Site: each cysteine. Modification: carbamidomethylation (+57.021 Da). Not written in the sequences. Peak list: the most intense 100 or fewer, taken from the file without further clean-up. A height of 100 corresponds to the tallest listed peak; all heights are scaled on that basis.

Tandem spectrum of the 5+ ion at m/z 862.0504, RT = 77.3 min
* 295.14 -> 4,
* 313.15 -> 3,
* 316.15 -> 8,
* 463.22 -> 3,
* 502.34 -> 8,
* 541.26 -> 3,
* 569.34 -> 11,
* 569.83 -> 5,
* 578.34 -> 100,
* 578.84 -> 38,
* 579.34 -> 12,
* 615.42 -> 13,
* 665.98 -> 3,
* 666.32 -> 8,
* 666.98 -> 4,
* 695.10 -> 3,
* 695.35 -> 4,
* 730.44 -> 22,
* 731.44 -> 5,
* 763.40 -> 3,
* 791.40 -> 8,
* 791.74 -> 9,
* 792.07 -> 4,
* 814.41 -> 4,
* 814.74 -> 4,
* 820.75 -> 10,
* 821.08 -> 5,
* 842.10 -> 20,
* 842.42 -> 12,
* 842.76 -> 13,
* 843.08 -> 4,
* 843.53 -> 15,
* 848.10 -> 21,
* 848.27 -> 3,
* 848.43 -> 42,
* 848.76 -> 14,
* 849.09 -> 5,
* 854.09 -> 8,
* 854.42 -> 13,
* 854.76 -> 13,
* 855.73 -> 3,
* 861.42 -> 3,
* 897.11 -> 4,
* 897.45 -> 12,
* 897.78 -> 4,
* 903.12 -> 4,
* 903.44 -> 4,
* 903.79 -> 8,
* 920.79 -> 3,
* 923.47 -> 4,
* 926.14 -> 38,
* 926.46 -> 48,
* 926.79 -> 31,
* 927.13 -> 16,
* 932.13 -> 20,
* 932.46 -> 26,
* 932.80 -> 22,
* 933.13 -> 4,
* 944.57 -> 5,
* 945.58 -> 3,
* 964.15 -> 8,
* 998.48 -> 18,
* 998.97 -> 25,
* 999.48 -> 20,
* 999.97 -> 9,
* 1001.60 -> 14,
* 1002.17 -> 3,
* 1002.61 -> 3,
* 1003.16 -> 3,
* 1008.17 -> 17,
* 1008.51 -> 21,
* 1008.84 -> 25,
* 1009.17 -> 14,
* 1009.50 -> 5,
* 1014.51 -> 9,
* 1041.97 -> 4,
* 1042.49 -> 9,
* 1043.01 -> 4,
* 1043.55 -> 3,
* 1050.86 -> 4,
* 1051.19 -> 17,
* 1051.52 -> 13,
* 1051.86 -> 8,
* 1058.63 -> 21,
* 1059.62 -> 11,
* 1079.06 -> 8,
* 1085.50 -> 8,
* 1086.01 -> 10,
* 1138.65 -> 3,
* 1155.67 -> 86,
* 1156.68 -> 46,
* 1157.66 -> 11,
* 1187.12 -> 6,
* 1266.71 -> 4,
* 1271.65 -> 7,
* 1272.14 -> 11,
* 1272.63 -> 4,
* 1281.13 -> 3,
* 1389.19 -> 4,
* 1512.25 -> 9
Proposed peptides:
1) VLLALFCHEPCRPLHQ(deam)LATDSTFSLDQPGGTLDLTLIR | 65%
Neutral mass: 4305.216 Da
Explained peaks:
internal PGGT 313.15
internal SLD 316.15
internal FSLD 463.22
y4 502.34
internal PGGTLD 541.26
y11-H2O++ 569.34
y11-H2O++ iso1 569.83
y11++ 578.34
y11++ iso1 578.84
y11++ iso2 579.34
y5 615.42
y6 730.44
y6 iso1 731.44
b21+++ 820.75
b21+++ iso1 821.08
y7 843.53
b23+++ 903.44
y8 944.57
y9 1001.60
y9 iso1 1002.61
b17++ 1043.55
b27+++ 1051.19
b27+++ iso1 1051.52
b27+++ iso2 1051.86
y10 1058.63
y10 iso1 1059.62
b18++ 1079.06
y11-NH3 1138.65
y11 1155.67
y11 iso1 1156.68
b20++ 1187.12
y12-NH3 1266.71
b22++ 1281.13
b24-H2O++ 1389.19
b26++ 1512.25

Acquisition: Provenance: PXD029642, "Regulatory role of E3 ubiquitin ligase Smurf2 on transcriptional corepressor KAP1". The sample under study is from Homo sapiens. Sample details: strain: HEK293T; material: cells; genotype: FLAG-KAP1 overexpression. Protease: trypsin. Recorded with HCD fragmentation (instrument: Q Exactive).